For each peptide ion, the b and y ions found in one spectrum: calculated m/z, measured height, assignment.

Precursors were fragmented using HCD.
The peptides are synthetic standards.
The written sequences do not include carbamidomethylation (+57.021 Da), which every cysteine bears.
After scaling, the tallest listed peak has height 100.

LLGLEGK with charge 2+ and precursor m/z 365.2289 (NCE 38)
<peaks>
147.113  48% y1+
204.134  100% y2+
227.175  9% b2+
284.197  15% b3+
333.177  57% y3+
446.261  10% y4+
503.282  56% y5+
616.366  16% y6+
</peaks>

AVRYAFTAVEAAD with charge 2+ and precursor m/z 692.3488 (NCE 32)
<peaks>
134.045  11% y1+
171.113  6% b2+
205.082  29% y2+
276.119  9% y3+
327.214  4% b3+
405.162  4% y4+
405.219  9% b7++
440.737  45% b8++
490.272  26% b9++
490.277  26% b4+
504.230  1% y5+
554.793  14% b10++
561.314  7% b5+
590.311  1% b11++
708.383  11% b6+
809.430  17% b7+
880.468  100% b8+
979.536  46% b9+
1108.579  38% b10+
1179.616  13% b11+
</peaks>

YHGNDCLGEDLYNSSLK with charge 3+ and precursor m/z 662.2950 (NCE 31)
<peaks>
147.113  25% y1+
260.197  11% y2+
294.114  8% b5++
347.229  11% y3+
358.151  9% b3+
374.129  9% b6++
434.261  14% y4+
548.304  67% y5+
587.221  21% b5+
711.367  100% y6+
747.252  84% b6+
824.451  42% y7+
860.336  42% b7+
917.357  22% b8+
939.478  72% y8+
1068.521  22% y9+
1125.542  67% y10+
1161.427  35% b10+
1274.511  10% b11+
</peaks>

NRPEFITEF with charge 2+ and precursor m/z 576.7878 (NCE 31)
<peaks>
166.086  72% y1+
271.151  19% b2+
295.129  7% y2+
429.727  21% b7++
497.247  27% b4+
644.315  100% b5+
757.399  83% b6+
858.447  58% b7+
987.489  45% b8+
</peaks>

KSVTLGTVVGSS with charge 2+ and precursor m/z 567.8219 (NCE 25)
<peaks>
106.050  16% y1+
193.082  42% y2+
216.134  2% b2+
250.103  28% y3+
315.203  8% b3+
344.205  2% b7++
349.172  35% y4+
393.740  11% b8++
416.250  8% b4+
443.274  17% b9++
448.240  8% y5+
471.785  19% b10++
515.301  22% b11++
529.334  22% b5+
549.288  2% y6+
586.356  4% b6+
606.309  10% y7+
687.404  19% b7+
719.393  5% y8+
786.472  81% b8+
820.441  5% y9+
885.540  100% b9+
942.562  52% b10+
1029.594  10% b11+
</peaks>